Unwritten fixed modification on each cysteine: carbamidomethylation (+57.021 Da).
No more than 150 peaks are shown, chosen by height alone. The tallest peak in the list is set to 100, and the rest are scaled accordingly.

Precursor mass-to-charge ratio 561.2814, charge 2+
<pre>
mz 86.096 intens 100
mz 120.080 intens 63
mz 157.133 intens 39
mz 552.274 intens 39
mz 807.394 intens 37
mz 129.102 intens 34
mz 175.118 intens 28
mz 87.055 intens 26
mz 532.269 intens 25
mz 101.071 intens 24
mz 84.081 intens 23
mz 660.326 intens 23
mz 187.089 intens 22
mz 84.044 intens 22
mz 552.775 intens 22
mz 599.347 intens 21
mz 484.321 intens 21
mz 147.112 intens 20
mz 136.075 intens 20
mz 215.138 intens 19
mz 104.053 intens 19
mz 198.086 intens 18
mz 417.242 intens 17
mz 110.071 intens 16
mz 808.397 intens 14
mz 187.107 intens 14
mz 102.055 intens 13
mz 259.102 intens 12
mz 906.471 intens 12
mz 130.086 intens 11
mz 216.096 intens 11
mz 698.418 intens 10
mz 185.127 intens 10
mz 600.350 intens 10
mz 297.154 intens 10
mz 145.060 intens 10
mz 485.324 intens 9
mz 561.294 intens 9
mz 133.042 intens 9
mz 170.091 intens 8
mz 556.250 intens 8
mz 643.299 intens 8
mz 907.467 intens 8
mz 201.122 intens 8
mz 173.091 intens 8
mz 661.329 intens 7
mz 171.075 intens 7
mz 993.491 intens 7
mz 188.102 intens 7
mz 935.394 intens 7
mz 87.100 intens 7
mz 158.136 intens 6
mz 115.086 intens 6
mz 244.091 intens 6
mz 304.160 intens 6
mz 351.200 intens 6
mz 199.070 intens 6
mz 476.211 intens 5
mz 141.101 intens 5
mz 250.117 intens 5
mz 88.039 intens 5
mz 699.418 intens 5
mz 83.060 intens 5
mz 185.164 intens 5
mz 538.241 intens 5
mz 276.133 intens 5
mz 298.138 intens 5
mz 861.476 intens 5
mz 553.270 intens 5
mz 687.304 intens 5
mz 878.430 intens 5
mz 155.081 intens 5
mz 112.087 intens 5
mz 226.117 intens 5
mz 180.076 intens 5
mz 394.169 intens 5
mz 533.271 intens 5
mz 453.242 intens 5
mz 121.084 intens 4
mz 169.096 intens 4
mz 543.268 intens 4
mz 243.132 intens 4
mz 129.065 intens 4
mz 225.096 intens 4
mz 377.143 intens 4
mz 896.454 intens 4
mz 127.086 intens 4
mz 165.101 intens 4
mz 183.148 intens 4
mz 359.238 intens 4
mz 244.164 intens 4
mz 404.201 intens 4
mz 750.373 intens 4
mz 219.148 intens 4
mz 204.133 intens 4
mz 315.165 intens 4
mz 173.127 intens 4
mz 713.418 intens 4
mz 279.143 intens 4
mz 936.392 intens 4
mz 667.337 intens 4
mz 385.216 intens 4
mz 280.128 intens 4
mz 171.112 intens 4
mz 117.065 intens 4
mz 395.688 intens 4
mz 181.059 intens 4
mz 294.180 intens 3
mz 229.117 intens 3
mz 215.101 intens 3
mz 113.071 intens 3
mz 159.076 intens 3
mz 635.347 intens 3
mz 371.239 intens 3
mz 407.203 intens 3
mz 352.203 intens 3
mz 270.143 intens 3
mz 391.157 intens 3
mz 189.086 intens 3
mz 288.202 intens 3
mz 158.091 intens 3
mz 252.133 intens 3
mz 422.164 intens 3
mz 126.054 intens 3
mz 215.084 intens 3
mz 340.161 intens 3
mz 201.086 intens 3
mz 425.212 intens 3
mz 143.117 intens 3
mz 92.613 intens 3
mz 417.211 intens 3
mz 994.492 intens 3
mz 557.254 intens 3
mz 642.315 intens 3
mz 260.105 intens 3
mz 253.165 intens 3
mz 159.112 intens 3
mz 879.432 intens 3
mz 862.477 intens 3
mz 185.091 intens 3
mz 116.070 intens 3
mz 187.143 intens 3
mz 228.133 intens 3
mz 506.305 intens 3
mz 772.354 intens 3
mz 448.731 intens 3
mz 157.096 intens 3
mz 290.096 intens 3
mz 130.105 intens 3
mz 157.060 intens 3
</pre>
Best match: QSVFQDIER
Confidence: very strong
Lower-ranked matches: n/a
Modified residues: none
Calculated mass: 1120.5513 Da
Explained intensity: 47%
Backbone bonds with an ion: 8 of 8
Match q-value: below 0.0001
Species: Sparus aurata
Peak annotations: 84.044: Imm-E-H2O, 86.096: Imm-L/I, 87.100: Imm-L/I 13C, 88.039: Imm-D, 101.071: a1, 102.055: Imm-E, 112.087: Imm-R-NH3, 120.080: Imm-F, 121.084: Imm-F 13C, 158.091: y1-NH3, 159.112: int(SV-CO), 169.096: int(SV-H2O), 175.118: y1, 187.107: int(SV), 188.102: a2, 198.086: b2-H2O, 199.070: b2-NH3, 201.122: int(DI-CO), 216.096: b2, 229.117: int(DI), 244.091: int(QD), 276.133: int(FQ), 297.154: b3-H2O, 298.138: b3-NH3, 304.160: y2, 315.165: b3, 391.157: int(FQD), 395.688: y6-NH3++, 404.201: y6++, 417.242: y3, 532.269: y4, 533.271: y4 13C, 552.274: parent-H2O++, 552.775: parent-H2O++ 13C, 642.315: y5-H2O, 643.299: y5-NH3, 660.326: y5, 661.329: y5 13C, 687.304: b6-H2O, 807.394: y6, 808.397: y6 13C, 906.471: y7, 907.467: y7 13C, 993.491: y8, 994.492: y8 13C
Probably co-isolated: LEQDEFALR (2+), giving 243.132: b2, 288.202: y2, 359.238: y3, 506.305: y4, 635.347: y5, 750.373: y6, 878.430: y7

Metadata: Sample from Sparus aurata. Recorded for this sample: material: skin mucus; treatment: hypoxia. Digest: trypsin. Data were collected on Q Exactive.